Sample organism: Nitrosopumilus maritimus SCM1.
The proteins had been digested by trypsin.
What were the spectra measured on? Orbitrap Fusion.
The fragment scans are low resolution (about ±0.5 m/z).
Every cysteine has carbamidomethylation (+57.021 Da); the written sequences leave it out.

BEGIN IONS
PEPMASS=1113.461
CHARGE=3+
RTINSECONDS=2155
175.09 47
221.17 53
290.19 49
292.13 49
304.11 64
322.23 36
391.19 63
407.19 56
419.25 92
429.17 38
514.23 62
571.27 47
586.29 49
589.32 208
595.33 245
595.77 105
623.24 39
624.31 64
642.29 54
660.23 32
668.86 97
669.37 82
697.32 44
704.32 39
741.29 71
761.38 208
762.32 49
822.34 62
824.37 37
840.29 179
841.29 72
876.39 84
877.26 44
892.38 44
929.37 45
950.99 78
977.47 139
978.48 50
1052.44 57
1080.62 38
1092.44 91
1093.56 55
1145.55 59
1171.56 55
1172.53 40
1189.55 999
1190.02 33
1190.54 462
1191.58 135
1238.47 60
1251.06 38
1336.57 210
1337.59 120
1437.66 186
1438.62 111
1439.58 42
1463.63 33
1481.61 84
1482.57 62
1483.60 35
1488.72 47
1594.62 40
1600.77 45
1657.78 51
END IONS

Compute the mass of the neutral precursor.
The value is 3337.361 Da, the product of (m/z − 1.00728) and 3.

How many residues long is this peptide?
It has 31 residues.

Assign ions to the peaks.
175.09 = y1; 290.19 = y2; 419.25 = y3; 589.32 = y5; 704.32 = y6; 761.38 = y7; 876.39 = y8; 977.47 = y9; 1092.44 = y10; 1189.55 = y11; 1336.57 = y12; 668.86 = y12(2+); 1437.66 = y13; 1600.77 = y14; 1657.78 = y15; 929.37 = y17(2+); 292.13 = b2; 407.19 = b3; 623.24 = b5; 840.29 = b7; 1052.44 = b9; 1238.47 = b11; 1481.61 = b14; 1594.62 = b15; 514.23 = y4-18; 571.27 = y5-18; 1171.56 = y11-18; 822.34 = b7-18; 1463.63 = b14-18; 595.33 = y11(2+) or a5; 762.32 = y7 M+1; 877.26 = y8 M+1; 978.48 = y9 M+1; 1093.56 = y10 M+1; 1337.59 = y12 M+1; 1438.62 = y13 M+1; 1482.57 = b14 M+1

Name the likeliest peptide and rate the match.
#1 YQDTDGCPDSVDGALSGYTFPDTDGDGIEDR (0.99)

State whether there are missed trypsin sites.
Missed cleavages: none.

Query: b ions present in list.
b2, b3, b5, b7, b9, b11, b14 and b15.